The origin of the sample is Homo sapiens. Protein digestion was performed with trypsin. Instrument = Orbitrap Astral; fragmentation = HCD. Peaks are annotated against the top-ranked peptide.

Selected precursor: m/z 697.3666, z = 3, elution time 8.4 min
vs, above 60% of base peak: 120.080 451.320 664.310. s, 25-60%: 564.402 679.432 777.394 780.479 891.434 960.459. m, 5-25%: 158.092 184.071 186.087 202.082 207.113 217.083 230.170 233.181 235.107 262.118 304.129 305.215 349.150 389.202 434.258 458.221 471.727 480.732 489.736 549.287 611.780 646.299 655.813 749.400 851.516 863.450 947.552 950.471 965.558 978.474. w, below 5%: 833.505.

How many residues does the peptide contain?
The peptide has 13 residues.

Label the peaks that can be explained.
b3 664.310
imm F 120.080
y1 451.320
b4 777.394
y2 564.402
b5 891.434
y3 679.432
b6-H2O 960.459
y4 780.479
b6 978.474
b2 549.287
int. SF-CO 207.113
b1 434.258
int. NS-H2O 184.071
int. NA 186.087
tag ion 305.215
y5 851.516
int. FN 262.118
y6 965.558
int. SF 235.107
int. NA-CO 158.092
int. NSF 349.150
int. NS 202.082
int. TD 217.083
a4 749.400
y6-H2O 947.552
b3-H2O 646.299
a6 950.471
y5-H2O 833.505

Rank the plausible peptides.
(tmtpro)-EDDLNSFNATDLK(tmtpro), probability 0.99

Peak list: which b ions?
b1, b2, b3, b4, b5 and b6.